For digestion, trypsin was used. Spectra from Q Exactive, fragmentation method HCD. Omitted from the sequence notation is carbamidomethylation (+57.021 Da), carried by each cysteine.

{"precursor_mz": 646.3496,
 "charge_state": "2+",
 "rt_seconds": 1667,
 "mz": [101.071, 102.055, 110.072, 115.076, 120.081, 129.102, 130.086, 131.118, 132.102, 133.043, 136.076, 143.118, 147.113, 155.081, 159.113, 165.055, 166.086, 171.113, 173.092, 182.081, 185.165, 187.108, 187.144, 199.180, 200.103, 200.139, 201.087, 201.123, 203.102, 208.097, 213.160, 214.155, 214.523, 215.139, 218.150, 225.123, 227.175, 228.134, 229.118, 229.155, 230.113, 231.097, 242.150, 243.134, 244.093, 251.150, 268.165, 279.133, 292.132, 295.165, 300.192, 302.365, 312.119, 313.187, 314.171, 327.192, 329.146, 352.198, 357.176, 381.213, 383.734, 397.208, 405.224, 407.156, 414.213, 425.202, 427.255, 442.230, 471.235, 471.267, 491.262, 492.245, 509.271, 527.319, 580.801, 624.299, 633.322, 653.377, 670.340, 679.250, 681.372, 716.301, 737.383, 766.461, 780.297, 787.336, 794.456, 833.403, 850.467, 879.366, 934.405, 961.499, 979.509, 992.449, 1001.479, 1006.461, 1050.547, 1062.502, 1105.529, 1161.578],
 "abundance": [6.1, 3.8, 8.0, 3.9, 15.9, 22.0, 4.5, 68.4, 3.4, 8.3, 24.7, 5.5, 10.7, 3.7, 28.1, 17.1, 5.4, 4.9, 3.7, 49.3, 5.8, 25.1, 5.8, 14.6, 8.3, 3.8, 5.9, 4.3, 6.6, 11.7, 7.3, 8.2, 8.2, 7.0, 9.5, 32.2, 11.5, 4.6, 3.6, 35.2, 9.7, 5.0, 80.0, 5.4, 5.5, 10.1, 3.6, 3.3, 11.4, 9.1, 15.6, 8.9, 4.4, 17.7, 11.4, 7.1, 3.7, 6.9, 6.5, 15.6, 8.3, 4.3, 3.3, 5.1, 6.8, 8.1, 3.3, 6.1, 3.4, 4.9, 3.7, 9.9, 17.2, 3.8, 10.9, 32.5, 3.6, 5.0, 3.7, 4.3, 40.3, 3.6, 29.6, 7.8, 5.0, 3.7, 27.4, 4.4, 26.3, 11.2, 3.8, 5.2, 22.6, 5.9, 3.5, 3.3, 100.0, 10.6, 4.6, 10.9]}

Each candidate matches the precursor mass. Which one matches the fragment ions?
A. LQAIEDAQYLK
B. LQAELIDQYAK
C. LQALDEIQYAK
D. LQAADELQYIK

B (LQAELIDQYAK).

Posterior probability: 99%
Ions assigned: immonium Q 101.071 | immonium E 102.055 | y1-H2O 129.102 | y1-NH3 130.086 | immonium Y 136.076 | y1 147.113 | y2-H2O 200.139 | y2-NH3 201.123 | a2 214.155 | y2 218.150 | b2-NH3 225.123 | b2 242.150 | b3 313.187 | int(AEL) 314.171 | int(QAE) 329.146 | int(IDQ) 357.176 | y3 381.213 | int(DQY) 407.156 | b4-NH3 425.202 | int(AELI) 427.255 | b4 442.230 | y4-H2O 491.262 | y4-NH3 492.245 | y4 509.271 | y10-H2O++ 580.801 | y5 624.299 | y6 737.383 | y7 850.467 | y8-H2O 961.499 | y8 979.509 | y9 1050.547 | y10-NH3 1161.578